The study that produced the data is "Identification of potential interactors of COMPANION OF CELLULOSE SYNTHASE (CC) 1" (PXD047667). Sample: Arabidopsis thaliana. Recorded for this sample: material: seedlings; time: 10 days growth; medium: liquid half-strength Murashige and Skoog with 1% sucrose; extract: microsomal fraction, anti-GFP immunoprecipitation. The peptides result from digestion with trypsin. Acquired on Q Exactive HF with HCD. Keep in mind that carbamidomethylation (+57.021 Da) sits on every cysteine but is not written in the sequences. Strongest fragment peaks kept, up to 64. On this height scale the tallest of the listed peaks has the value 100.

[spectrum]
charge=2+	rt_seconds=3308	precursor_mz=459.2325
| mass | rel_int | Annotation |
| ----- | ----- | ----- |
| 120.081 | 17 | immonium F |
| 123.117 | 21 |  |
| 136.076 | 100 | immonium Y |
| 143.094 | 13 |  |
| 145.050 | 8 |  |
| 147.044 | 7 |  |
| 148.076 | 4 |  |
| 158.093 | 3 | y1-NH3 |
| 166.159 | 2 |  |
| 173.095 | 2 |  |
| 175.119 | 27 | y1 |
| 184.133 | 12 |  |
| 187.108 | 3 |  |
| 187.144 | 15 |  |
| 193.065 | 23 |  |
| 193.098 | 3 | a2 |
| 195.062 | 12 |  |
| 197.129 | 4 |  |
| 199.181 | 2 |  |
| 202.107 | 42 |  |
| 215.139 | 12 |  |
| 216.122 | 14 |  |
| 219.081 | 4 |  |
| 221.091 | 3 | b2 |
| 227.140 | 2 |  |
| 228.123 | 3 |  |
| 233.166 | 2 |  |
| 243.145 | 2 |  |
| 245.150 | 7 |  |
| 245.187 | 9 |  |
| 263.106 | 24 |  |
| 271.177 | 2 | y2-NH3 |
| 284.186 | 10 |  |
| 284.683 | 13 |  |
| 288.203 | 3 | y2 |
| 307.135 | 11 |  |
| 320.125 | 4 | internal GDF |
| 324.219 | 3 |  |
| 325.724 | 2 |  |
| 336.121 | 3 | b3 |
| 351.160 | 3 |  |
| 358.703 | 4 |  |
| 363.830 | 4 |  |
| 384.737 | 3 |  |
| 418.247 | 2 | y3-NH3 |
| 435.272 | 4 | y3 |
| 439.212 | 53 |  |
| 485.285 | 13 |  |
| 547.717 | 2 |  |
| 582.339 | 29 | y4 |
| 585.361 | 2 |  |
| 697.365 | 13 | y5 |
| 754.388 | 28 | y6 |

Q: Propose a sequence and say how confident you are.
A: YGDFFLR (0.90)

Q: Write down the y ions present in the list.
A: y1, y2, y3, y4, y5 and y6.

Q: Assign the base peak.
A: The peak at m/z 136.076 comes from immonium Y, that is, the immonium ion of tyrosine.

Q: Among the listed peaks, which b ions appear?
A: b2 and b3.

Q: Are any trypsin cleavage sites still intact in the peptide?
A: Zero missed sites.